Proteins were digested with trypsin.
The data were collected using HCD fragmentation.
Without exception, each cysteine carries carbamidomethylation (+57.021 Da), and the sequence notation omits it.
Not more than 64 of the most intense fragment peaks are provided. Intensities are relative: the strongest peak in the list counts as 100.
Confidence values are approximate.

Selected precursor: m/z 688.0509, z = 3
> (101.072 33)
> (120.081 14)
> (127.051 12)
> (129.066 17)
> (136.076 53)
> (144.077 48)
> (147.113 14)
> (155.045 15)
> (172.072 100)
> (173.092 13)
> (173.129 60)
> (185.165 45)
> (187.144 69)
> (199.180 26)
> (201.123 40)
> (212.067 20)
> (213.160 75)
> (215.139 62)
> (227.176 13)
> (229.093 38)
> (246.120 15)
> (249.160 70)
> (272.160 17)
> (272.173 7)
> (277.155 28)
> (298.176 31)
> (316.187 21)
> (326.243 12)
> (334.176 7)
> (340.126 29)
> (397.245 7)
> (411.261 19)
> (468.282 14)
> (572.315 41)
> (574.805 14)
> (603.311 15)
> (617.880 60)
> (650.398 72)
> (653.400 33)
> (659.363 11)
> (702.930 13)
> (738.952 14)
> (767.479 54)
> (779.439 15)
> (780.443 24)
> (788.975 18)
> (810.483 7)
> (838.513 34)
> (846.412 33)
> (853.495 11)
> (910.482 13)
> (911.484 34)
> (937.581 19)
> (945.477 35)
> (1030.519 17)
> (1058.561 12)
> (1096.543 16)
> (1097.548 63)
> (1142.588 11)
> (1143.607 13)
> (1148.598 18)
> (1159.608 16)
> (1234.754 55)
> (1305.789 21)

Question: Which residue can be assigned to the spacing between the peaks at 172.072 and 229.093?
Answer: A difference of 57.021 is observed; it matches glycine (G), residue mass 57.021.

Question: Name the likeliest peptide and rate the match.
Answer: (+43.01)-QGQETAVAPSLVAPALNKPK
Probability: 99%

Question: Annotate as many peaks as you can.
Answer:
| m/z | ion |
|---|---|
| 101.07 | Imm-Q |
| 144.08 | a1 |
| 147.11 | y1 |
| 172.07 | b1 |
| 212.07 | b2-NH3 |
| 229.09 | b2 |
| 272.16 | internal TAV |
| 298.18 | internal PSL |
| 340.13 | b3-NH3 |
| 397.25 | internal PSLV |
| 468.28 | internal PSLVA |
| 617.88 | y12²⁺ |
| 653.40 | y13²⁺ |
| 702.93 | y14²⁺ |
| 767.48 | y7 |
| 788.98 | y16²⁺ |
| 838.51 | y8 |
| 853.50 | y17²⁺ |
| 937.58 | y9 |
| 1234.75 | y12 |
| 1305.79 | y13 |
Probable co-eluting peptide: YLGEMEPPALPR/2 at m/z 686.85, with y2 272.17, b2 277.16, b3 334.18, y6 650.40, y7 779.44, y8 910.48, y10 1096.54